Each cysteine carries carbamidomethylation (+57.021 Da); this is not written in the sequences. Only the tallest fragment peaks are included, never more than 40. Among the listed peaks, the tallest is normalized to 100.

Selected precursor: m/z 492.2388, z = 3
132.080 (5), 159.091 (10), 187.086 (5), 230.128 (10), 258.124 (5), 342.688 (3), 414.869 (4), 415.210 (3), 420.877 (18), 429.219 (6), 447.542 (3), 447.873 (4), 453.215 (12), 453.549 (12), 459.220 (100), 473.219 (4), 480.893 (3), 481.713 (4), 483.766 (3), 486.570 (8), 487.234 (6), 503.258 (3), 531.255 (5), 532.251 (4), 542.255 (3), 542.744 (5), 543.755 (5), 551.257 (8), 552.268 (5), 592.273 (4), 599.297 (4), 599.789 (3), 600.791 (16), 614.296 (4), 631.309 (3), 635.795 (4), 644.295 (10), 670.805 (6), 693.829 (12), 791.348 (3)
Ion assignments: [(503.258, "y4"), (791.348, "y6 +CQ"), (531.255, "y8^2+ +NR"), (258.124, "b2 +AW"), (342.688, "b5^2+ +RNR"), (543.755, "b8^2+ +CQN"), (614.296, "y5-NH3"), (600.791, "y9-NH3^2+"), (693.829, "y10-NH3^2+"), (670.805, "b10-NH3^2+"), (230.128, "a2"), (486.570, "p-NH3^3+"), (159.091, "Imm-W")]
Peptide: AWRNRCQNRDV 0.99
Formula: C59H95N25O18S
Theoretical neutral mass: 1473.7008 Da
Error: -4.2 ppm
Backbone bonds with an ion: 5 of 10
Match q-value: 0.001
Protein: Lysozyme C (LYZ, P61626)
Protein positions: 129-139
Measured neutral mass: 1473.695 Da
Residues the ladder does not order: A1-W2, N4-R5, C6-Q7, R9-V11

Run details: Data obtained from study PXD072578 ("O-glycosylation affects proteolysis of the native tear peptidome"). In terms of species, the sample is from Homo sapiens. Conditions of this sample: material: tear fluid; extract: endogenous peptides (10 kDa filtrate). Which protease was used? None; the peptides were measured undigested. Run on Orbitrap Eclipse, fragmented with HCD.